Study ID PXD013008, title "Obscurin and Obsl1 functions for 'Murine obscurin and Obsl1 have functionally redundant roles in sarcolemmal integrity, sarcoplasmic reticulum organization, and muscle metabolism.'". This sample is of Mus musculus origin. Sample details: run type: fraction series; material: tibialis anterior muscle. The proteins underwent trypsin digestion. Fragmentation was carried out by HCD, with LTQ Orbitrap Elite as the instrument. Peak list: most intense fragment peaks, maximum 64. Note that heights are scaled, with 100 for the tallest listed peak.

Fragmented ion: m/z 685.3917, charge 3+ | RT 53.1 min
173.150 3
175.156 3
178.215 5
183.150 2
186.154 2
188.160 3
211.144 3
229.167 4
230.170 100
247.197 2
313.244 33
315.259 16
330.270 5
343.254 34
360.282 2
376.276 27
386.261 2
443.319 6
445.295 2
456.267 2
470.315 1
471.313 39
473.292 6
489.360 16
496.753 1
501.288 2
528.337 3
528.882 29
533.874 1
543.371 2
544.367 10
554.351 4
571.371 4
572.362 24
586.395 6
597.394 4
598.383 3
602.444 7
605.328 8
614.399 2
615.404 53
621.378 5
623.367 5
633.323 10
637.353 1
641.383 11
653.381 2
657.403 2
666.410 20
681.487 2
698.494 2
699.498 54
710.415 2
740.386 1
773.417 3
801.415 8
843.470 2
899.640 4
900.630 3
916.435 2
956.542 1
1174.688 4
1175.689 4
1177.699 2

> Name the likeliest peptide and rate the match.
[+229.1629]-LQTC[+47.9847]C[+57.0215]DK[+229.1629]PLLK[+229.1629] [0.90]

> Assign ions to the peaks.
183.150 -> PL-CO internal, 211.144 -> PL internal, 230.170 -> whole tag, 315.259 -> a(1), 343.254 -> b(1), 376.276 -> y(1), 443.319 -> a(2), 445.295 -> DK[+229.1629]-CO internal, 471.313 -> b(2), 473.292 -> DK[+229.1629] internal, 489.360 -> y(2), 528.882 -> y(5)++, 544.367 -> a(3), 554.351 -> b(3)-H2O, 572.362 -> b(3), 586.395 -> y(6)++, 602.444 -> y(3), 633.323 -> C[+57.0215]DK[+229.1629] internal, 657.403 -> y(7)-H2O++, 666.410 -> y(7)++, 681.487 -> y(4)-H2O, 699.498 -> y(4)